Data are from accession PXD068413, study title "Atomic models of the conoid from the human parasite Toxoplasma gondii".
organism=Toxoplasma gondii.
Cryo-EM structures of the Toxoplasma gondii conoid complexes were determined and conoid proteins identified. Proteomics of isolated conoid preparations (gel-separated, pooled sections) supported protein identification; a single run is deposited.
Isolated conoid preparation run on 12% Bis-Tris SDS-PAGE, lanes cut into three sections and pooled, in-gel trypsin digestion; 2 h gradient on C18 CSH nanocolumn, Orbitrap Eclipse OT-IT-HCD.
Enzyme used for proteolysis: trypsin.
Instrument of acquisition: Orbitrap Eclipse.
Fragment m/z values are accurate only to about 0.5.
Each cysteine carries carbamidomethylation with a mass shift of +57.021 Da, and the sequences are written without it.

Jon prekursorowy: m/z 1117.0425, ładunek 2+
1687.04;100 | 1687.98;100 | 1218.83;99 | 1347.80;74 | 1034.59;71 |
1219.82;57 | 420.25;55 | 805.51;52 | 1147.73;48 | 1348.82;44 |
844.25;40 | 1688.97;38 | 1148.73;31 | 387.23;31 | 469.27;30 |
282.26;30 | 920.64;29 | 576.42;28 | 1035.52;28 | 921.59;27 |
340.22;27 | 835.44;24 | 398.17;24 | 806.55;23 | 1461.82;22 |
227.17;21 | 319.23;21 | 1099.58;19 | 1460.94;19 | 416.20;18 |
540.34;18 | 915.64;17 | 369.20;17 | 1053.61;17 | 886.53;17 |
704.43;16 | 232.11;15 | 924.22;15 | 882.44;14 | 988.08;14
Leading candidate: VSLSCPELEALNDTQGVTSGR (very high)
PTMs: only the fixed ones
Share of listed intensity explained: 76%
Cleavages seen: 14 of 20
Measured neutral mass: 2232.070 Da
Peak identities: y2 = 232.11, b3-18 = 282.26, y3 = 319.23, b4-18 = 369.20, b4 = 387.23, y4 = 420.25, y6 = 576.42, y7 = 704.43, y8 = 805.51, y8 iso1 = 806.55, y16^2 = 844.25, b8 = 886.53, y9 = 920.64, y17^2 = 924.22, y10 = 1034.59, y10 iso1 = 1035.52, y11 = 1147.73, y11 iso1 = 1148.73, y12 = 1218.83, y12 iso1 = 1219.82, y13 = 1347.80, y13 iso1 = 1348.82, y14 = 1460.94, y16 = 1687.04, y16 iso1 = 1687.98